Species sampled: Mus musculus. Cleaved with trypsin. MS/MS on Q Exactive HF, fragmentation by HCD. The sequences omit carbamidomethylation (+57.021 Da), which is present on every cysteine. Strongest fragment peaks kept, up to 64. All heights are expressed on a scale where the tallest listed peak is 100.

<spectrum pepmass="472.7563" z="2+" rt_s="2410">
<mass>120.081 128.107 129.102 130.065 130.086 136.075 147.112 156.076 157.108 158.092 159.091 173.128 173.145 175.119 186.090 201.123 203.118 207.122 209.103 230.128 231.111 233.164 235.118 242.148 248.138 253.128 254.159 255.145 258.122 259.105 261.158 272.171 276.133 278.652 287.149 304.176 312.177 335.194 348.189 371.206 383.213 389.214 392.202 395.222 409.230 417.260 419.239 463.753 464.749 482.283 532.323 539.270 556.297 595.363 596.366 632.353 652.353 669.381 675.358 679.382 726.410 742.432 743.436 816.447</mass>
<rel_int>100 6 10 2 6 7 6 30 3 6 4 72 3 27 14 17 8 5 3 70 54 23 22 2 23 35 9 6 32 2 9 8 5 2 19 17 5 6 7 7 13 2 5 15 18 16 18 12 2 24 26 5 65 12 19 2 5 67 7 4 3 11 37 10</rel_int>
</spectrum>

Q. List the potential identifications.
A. {"QFLFRPH": "confident, 99%"}

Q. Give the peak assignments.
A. y1 = 156.076, y2 = 253.128, y3 = 409.230, y4 = 556.297, y4^2+ = 278.652, y5 = 669.381, y5^2+ = 335.194, y6 = 816.447, b2 = 276.133, b3 = 389.214, b6^2+ = 395.222, y2-H2O = 235.118, y3-NH3 = 392.202, y4-NH3 = 539.270, y5-NH3 = 652.353, b2-H2O = 258.122, b2-NH3 = 259.105, b3-H2O = 371.206, b5-NH3 = 675.358, a2 = 248.138, prec-H2O^2+ = 463.753, int. FL-CO = 233.164, int. RP = 254.159, int. FL = 261.158, int. FR = 304.176, int. LFR = 417.260, imm F = 120.081